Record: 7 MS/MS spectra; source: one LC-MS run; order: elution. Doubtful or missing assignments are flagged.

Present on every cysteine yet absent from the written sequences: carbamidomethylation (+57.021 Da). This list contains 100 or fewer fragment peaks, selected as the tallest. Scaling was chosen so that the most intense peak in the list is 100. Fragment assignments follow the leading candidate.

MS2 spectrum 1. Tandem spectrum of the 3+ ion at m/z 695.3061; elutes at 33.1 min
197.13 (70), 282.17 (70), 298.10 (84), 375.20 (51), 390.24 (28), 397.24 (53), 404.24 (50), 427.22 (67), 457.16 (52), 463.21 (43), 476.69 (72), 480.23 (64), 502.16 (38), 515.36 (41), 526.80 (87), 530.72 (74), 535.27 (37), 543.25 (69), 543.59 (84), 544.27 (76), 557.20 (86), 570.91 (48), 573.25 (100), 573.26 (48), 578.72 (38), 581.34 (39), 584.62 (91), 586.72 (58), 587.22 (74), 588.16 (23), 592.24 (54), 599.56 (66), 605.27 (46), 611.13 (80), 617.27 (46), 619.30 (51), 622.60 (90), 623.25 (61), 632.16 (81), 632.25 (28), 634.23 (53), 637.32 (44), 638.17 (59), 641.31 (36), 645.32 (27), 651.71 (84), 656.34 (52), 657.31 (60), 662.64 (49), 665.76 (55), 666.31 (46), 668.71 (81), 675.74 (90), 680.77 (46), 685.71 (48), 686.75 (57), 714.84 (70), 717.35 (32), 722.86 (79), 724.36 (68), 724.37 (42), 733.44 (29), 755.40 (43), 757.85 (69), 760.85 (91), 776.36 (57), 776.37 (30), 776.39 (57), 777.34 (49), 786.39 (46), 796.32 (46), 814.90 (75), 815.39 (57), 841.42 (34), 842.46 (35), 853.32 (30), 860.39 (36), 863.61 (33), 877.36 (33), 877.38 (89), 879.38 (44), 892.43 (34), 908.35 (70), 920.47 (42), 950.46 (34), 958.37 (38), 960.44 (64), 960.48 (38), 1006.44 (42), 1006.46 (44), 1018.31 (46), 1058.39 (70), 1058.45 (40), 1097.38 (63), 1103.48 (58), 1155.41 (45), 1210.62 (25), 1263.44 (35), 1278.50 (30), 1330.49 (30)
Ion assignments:
- y4, 535.27
- y11-H3PO4^2, 573.25
- y10^2, 586.72
- b6-H2O, 637.32
- parent-H3PO4^3, 662.64
- y12^2, 665.76
- y13-H3PO4^2, 666.31
- y7, 776.37
- y16-H3PO4^2, 814.90
- b8, 841.42
- y9, 1058.39
- y10-NH3, 1155.41
- y12, 1330.49
Best hit: ELDPSLVSANDS[Phospho]PSGMQTR (fairly high, 90%)
Species: Homo sapiens

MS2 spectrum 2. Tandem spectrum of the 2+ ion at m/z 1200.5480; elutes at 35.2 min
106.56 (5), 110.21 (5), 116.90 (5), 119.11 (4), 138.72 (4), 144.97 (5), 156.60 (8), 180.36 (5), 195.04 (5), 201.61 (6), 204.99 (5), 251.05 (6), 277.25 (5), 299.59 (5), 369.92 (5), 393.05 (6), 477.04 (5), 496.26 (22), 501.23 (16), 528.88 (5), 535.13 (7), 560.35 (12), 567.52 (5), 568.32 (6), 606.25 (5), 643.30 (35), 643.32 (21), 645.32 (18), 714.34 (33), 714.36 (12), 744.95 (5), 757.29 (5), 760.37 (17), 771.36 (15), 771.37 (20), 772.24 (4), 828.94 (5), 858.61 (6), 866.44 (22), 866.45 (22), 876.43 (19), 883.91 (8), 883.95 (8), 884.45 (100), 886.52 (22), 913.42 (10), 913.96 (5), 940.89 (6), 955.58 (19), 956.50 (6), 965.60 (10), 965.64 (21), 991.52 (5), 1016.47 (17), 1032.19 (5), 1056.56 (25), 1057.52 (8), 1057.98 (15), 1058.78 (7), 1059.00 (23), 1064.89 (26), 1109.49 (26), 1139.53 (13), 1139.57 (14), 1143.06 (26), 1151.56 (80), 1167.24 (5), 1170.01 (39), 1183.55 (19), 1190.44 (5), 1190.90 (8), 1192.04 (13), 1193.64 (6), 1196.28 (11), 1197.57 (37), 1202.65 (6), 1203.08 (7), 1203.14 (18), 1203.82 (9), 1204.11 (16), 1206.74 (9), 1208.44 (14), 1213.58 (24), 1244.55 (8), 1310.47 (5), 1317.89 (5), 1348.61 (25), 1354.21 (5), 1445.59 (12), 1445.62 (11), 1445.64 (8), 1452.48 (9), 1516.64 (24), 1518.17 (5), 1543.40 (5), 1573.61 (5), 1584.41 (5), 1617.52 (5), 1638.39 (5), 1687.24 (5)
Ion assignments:
- b7-H2O, 496.26
- b8, 643.30
- b9, 714.34
- b10, 771.36
- b11-H2O, 866.44
- y8, 876.43
- b11, 884.45
- b14-H2O, 1139.57
- parent-H3PO4^2, 1151.56
- parent-NH3^2, 1192.04
- y13, 1445.59
- y14, 1516.64
Best hit: AAAASAAEAGIATTGT[Phospho]EDSDDALLK (low, 40%); or AAAASAAEAGIAT[Phospho]TGTEDSDDALLK (very low, 25%); or AAAASAAEAGIATT[Phospho]GTEDSDDALLK (very low, 20%); or AAAASAAEAGIATTGTEDS[Phospho]DDALLK (very low, 5%)

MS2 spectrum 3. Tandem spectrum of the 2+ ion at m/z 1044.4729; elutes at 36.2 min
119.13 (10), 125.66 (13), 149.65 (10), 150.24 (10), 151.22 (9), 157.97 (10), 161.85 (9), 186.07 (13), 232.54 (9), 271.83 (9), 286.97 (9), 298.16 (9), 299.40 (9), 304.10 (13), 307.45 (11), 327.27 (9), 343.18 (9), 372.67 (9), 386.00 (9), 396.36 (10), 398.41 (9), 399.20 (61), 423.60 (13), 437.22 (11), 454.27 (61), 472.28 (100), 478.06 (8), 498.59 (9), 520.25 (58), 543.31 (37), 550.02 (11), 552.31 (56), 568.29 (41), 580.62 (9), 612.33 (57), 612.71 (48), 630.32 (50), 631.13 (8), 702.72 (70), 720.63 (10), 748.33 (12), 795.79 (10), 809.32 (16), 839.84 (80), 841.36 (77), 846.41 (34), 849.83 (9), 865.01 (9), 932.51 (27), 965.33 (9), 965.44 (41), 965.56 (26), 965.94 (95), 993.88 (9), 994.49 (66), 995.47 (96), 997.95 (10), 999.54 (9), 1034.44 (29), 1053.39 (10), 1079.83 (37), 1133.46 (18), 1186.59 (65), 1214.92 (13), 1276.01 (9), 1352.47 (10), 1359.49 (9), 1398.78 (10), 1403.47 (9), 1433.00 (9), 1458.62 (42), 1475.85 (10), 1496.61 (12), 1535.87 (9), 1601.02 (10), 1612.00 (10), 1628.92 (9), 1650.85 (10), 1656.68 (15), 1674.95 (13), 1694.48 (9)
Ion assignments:
- y4-H2O, 454.27
- y4, 472.28
- y5, 543.31
- b6, 630.32
- b8, 846.41
- y16^2, 965.44
- y16^2 isotope, 965.94
- parent-H3PO4^2, 995.47
- y12, 1458.62
Best hit: ASPNLFSEAQY[Phospho]QEAPVEK (fairly high, 90%)
Species: Homo sapiens

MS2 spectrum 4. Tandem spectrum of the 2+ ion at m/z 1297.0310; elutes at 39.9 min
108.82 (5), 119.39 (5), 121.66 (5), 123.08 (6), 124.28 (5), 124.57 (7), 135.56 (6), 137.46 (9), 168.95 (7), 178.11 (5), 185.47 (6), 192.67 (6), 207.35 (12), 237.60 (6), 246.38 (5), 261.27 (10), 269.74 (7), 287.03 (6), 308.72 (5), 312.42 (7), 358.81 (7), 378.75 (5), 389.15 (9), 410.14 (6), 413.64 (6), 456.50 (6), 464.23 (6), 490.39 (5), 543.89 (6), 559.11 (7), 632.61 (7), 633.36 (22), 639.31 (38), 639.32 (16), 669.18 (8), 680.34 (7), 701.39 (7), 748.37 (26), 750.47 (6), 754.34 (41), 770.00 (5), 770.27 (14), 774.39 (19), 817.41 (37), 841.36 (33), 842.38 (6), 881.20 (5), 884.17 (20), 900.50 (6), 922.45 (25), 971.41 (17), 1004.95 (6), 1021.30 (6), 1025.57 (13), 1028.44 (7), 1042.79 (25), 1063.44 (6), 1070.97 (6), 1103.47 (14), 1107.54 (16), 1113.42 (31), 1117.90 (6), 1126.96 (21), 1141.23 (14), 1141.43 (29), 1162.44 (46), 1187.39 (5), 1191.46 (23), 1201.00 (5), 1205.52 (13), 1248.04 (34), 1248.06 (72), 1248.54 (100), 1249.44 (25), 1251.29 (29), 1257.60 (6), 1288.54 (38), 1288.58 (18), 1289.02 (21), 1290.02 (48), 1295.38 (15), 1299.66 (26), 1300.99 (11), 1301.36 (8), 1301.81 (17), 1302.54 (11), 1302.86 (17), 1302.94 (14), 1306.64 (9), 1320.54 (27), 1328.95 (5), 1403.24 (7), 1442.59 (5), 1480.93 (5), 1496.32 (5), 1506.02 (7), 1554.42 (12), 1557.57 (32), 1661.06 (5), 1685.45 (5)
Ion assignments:
- b6, 633.36
- y5, 639.31
- b7, 748.37
- y6, 754.34
- b8-H2O, 817.41
- y7, 841.36
- b9, 922.45
- y8-NH3, 971.41
- b11, 1107.54
- y20^2, 1141.43
- parent-H3PO4^2, 1248.04
- parent-NH3^2, 1288.54
- y13, 1557.57
Best hit: LVVGTYDSSNASDS[Phospho]EFSDFETSR (medium, 75%); or LVVGTYDSSNAS[Phospho]DSEFSDFETSR (very low, 15%)
Species: Homo sapiens

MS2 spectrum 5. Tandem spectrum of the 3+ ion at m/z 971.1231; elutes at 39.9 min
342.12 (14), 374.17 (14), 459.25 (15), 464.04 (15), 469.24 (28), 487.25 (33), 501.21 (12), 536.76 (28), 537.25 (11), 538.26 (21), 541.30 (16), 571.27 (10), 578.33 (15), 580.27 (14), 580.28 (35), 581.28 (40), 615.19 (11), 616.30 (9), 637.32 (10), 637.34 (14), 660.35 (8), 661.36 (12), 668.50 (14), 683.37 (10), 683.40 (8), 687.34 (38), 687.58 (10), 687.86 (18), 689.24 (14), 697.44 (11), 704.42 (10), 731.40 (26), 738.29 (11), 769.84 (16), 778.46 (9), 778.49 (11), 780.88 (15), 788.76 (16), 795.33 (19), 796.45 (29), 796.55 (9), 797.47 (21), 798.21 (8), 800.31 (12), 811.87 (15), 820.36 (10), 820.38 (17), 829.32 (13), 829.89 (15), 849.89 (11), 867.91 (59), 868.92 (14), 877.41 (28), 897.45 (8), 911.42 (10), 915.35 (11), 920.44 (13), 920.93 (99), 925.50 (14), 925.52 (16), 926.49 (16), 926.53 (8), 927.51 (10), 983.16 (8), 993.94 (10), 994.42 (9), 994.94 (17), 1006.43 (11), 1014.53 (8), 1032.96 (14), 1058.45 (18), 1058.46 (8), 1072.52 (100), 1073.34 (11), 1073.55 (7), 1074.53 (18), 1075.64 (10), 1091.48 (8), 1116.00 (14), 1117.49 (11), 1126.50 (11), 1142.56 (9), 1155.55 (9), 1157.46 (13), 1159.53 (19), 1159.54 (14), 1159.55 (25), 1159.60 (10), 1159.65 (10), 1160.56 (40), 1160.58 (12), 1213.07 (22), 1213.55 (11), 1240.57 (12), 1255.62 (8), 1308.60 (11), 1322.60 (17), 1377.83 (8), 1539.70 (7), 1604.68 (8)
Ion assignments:
- b6-H2O, 469.24
- b6, 487.25
- y10^2, 536.76
- y11-H2O^2, 571.27
- y11^2, 580.28
- y6, 660.35
- b8, 683.37
- y13^2, 687.34
- y7, 731.40
- b9-H2O, 778.46
- b9, 796.45
- b10, 925.50
- y18^2, 993.94
- y19^2, 1058.45
- y10, 1072.52
- y11, 1159.55
- y22^2, 1213.07
- y12-NH3, 1255.62
Best hit: SLGTGAPVIESPY[Phospho]GETISPEDAPESISK (medium, 80%); or SLGTGAPVIES[Phospho]PYGETISPEDAPESISK (very low, 10%)
Species: Homo sapiens

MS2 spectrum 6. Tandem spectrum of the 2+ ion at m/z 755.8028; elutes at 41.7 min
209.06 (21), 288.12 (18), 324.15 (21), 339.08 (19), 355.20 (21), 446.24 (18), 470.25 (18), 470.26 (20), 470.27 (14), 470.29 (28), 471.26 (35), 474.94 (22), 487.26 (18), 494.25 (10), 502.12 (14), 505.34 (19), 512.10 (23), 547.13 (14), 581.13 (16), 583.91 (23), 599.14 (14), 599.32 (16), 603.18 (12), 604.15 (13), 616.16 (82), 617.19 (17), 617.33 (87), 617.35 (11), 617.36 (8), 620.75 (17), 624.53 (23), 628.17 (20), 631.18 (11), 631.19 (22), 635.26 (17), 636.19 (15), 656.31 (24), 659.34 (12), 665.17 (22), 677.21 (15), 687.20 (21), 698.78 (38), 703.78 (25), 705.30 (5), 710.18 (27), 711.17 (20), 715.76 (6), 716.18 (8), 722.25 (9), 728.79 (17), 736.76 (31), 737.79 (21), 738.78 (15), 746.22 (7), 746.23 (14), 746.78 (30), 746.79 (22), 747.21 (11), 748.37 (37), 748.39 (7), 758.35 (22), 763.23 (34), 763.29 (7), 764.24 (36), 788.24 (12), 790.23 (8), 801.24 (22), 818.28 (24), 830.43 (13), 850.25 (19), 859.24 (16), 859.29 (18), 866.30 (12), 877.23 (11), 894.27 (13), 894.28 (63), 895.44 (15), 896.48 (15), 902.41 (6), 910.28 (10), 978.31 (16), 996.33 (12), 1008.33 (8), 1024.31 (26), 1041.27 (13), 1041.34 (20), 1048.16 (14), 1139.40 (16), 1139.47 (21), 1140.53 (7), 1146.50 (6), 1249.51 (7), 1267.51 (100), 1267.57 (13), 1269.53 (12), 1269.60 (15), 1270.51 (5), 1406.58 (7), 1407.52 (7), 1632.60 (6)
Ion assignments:
- int PEP, 324.15
- y3-H2O, 355.20
- y4, 470.26
- int EEY[Phospho], 502.12
- b4-NH3, 599.14
- y5-H2O, 599.32
- b4, 616.16
- y5, 617.33
- y10^2, 698.78
- parent-H2O^2, 746.79
- y6, 748.37
- b5, 763.23
- b6-NH3, 877.23
- b6, 894.28
- y7, 895.44
- b7-NH3, 1024.31
- b7, 1041.34
- y9-H2O, 1249.51
- y9, 1267.51
Best hit: NEEY[Phospho]FMFPEPK (high, 99%)
Species: Homo sapiens

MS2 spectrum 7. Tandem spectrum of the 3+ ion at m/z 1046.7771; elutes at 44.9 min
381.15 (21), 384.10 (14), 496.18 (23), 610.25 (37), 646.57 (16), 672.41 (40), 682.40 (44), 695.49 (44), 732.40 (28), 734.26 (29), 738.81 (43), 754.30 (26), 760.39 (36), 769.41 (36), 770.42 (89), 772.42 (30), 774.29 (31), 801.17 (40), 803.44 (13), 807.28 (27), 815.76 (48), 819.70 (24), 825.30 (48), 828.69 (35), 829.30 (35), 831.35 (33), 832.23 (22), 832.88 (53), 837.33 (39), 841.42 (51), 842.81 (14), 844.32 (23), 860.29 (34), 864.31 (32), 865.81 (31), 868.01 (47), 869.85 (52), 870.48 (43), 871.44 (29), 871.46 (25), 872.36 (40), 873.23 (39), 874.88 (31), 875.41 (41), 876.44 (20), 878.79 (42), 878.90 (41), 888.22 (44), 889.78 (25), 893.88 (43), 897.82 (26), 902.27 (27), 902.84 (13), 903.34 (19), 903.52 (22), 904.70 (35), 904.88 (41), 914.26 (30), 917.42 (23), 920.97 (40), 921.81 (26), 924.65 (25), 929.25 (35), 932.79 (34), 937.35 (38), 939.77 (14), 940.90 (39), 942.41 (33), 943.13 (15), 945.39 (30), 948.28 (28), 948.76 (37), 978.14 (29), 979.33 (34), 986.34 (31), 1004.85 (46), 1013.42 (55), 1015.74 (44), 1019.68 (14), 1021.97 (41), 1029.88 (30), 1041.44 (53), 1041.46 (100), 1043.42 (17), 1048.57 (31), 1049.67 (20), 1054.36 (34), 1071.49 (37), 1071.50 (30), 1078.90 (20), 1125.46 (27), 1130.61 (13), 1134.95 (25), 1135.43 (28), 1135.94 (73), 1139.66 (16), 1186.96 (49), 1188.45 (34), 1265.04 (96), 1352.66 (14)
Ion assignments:
- b5, 610.25
- b7, 754.30
- y7, 769.41
- y14-NH3^2, 872.36
- b8-H2O, 979.33
- b16^2, 1004.85
- b9, 1054.36
- y18^2, 1071.49
- y10, 1130.61
- b18^2, 1134.95
- y21^2, 1265.04
Best hit: TDYMVGSY[Phospho]GPRAEEY[Phospho]EFLTPVEEAPK (fairly high, 85%)
Species: Homo sapiens

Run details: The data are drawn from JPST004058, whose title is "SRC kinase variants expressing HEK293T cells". Sample organism: Homo sapiens. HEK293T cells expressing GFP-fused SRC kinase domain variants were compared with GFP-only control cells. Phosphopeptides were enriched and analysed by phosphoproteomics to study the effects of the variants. Sample details: strain: HEK293T; material: cell lysate; extract: TiO2 phosphopeptide enrichment. Peptides were produced with trypsin as the protease.